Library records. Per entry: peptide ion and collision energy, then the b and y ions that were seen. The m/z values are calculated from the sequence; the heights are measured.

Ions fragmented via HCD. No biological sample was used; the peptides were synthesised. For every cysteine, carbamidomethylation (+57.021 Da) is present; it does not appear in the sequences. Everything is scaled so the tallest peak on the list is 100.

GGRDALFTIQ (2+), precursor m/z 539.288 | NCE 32
{931.500, 35%} <b9>
{818.416, 75%} <b8>
{717.368, 28%} <b7>
{570.299, 22%} <b6>
{457.215, 4%} <b5>
{409.711, 4%} <b8²⁺>
{386.178, 3%} <b4>
{361.208, 1%} <y3>
{271.151, 2%} <b3>
{260.160, 26%} <y2>
{147.076, 100%} <y1>

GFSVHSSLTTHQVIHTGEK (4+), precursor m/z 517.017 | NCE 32
{911.495, 24%} <y8>
{837.932, 20%} <y15²⁺>
{783.436, 24%} <y7>
{769.402, 58%} <y14²⁺>
{725.886, 14%} <y13²⁺>
{691.347, 13%} <b13²⁺>
{684.367, 22%} <y6>
{682.370, 6%} <y12²⁺>
{641.812, 15%} <b12²⁺>
{625.828, 20%} <y11²⁺>
{620.990, 79%} <y17³⁺>
{591.980, 6%} <y16³⁺>
{575.304, 24%} <y10²⁺>
{571.283, 22%} <y5>
{558.957, 100%} <y15³⁺>
{524.780, 28%} <y9²⁺>
{434.225, 26%} <y4>
{333.177, 14%} <y3>
{292.129, 16%} <b3>
{205.097, 25%} <b2>
{167.092, 3%} <y3²⁺>
{147.113, 41%} <y1>

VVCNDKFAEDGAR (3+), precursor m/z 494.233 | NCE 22
{765.353, 1%} <y7>
{691.312, 15%} <y12²⁺>
{641.778, 100%} <y11²⁺>
{618.284, 3%} <y6>
{561.762, 9%} <y10²⁺>
{547.247, 4%} <y5>
{504.741, 1%} <y9²⁺>
{467.726, 1%} <b8²⁺>
{418.204, 4%} <y4>
{359.175, 2%} <b3>
{303.178, 3%} <y3>
{199.144, 17%} <b2>

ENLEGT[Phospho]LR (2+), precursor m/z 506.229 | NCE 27
{768.365, 58%} <y6>
{655.281, 66%} <y5>
{526.238, 100%} <y4>
{469.217, 5%} <y3>
{441.708, 5%} <y7²⁺>
{384.686, 25%} <y6²⁺>
{357.177, 13%} <b3>
{288.203, 36%} <y2>
{244.093, 60%} <b2>
{175.119, 21%} <y1>

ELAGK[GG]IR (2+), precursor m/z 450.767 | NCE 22
{771.484, 1%} <y6>
{726.414, 2%} <b6>
{658.399, 100%} <y5>
{613.330, 3%} <b5>
{587.362, 56%} <y4>
{530.341, 11%} <y3>
{386.245, 9%} <y6²⁺>
{329.703, 48%} <y5²⁺>
{314.171, 5%} <b3>
{294.185, 9%} <y4²⁺>
{288.203, 29%} <y2>
{243.134, 29%} <b2>
{175.119, 14%} <y1>

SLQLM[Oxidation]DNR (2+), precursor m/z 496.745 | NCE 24
{792.367, 97%} <y6>
{704.328, 1%} <b6>
{664.308, 100%} <y5>
{551.224, 45%} <y4>
{453.229, 9%} <y7²⁺>
{442.266, 6%} <b4>
{404.189, 19%} <y3>
{396.687, 48%} <y6²⁺>
{332.658, 1%} <y5²⁺>
{329.182, 29%} <b3>
{289.162, 19%} <y2>
{276.116, 7%} <y4²⁺>
{201.123, 44%} <b2>
{175.119, 5%} <y1>

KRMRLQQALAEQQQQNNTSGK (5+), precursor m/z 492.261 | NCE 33
{1004.476, 2%} <y9>
{876.417, 3%} <y8>
{855.465, 2%} <b14²⁺>
{791.436, 6%} <b13²⁺>
{748.358, 8%} <y7>
{727.406, 20%} <b12²⁺>
{663.377, 76%} <b11²⁺>
{620.300, 17%} <y6>
{598.856, 93%} <b10²⁺>
{572.345, 1%} <b4>
{563.337, 85%} <b9²⁺>
{527.960, 1%} <b13³⁺>
{506.795, 100%} <b8²⁺>
{506.257, 14%} <y5>
{471.277, 36%} <b7²⁺>
{442.587, 3%} <b11³⁺>
{407.247, 8%} <b6²⁺>
{399.573, 3%} <b10³⁺>
{392.214, 26%} <y4>
{375.894, 3%} <b9³⁺>
{338.199, 13%} <b8³⁺>
{314.520, 8%} <b7³⁺>
{291.166, 39%} <y3>
{204.134, 30%} <y2>
{147.113, 17%} <y1>

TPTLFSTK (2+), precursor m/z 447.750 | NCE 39
{793.445, 12%} <y7>
{696.393, 93%} <y6>
{595.345, 58%} <y5>
{560.308, 2%} <b5>
{482.261, 93%} <y4>
{397.226, 25%} <y7²⁺>
{335.193, 100%} <y3>
{300.155, 12%} <b3>
{248.160, 66%} <y2>
{199.108, 62%} <b2>
{147.113, 57%} <y1>

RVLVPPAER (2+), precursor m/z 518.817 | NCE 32
{880.525, 40%} <y8>
{862.515, 43%} <b8>
{781.457, 24%} <y7>
{733.472, 18%} <b7>
{668.373, 13%} <y6>
{569.304, 49%} <y5>
{565.382, 4%} <b5>
{472.251, 4%} <y4>
{468.329, 63%} <b4>
{369.261, 7%} <b3>
{331.721, 5%} <b6²⁺>
{304.162, 3%} <y2>
{285.156, 4%} <y5²⁺>
{283.195, 14%} <b5²⁺>
{256.177, 4%} <b2>
{175.119, 100%} <y1>

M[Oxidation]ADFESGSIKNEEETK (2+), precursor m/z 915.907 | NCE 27
{1684.701, 8%} <b15>
{1612.734, 18%} <y14>
{1583.653, 18%} <b14>
{1497.707, 22%} <y13>
{1454.610, 11%} <b13>
{1350.638, 42%} <y12>
{1325.568, 9%} <b12>
{1221.596, 88%} <y11>
{1196.525, 5%} <b11>
{1134.564, 43%} <y10>
{1082.482, 3%} <b10>
{1077.542, 15%} <y9>
{990.510, 18%} <y8>
{954.387, 7%} <b9>
{877.426, 42%} <y7>
{842.854, 11%} <b15²⁺>
{842.389, 12%} <y15²⁺>
{841.303, 8%} <b8>
{806.870, 56%} <y14²⁺>
{792.330, 3%} <b14²⁺>
{754.271, 7%} <b7>
{749.357, 100%} <y13²⁺>
{697.250, 8%} <b6>
{675.823, 7%} <y12²⁺>
{635.288, 12%} <y5>
{611.302, 10%} <y11²⁺>
{610.218, 38%} <b5>
{506.246, 24%} <y4>
{481.175, 25%} <b4>
{377.203, 21%} <y3>
{334.107, 50%} <b3>
{248.160, 65%} <y2>
{219.080, 46%} <b2>
{147.113, 19%} <y1>

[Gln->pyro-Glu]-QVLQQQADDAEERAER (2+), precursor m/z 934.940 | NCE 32
{1694.762, 9%} <b15>
{1494.682, 6%} <b13>
{1417.630, 5%} <y12>
{1289.572, 4%} <y11>
{1161.513, 9%} <y10>
{1090.476, 4%} <y9>
{975.449, 30%} <y8>
{860.422, 69%} <y7>
{829.890, 12%} <y14²⁺>
{779.405, 15%} <b7>
{773.348, 16%} <y13²⁺>
{709.319, 11%} <y12²⁺>
{708.367, 14%} <b6>
{660.342, 21%} <y5>
{645.289, 8%} <y11²⁺>
{581.260, 7%} <y10²⁺>
{580.309, 27%} <b5>
{545.742, 8%} <y9²⁺>
{531.300, 19%} <y4>
{488.228, 100%} <y8²⁺>
{452.250, 27%} <b4>
{375.199, 23%} <y3>
{324.192, 27%} <b3>
{304.162, 8%} <y2>
{175.119, 60%} <y1>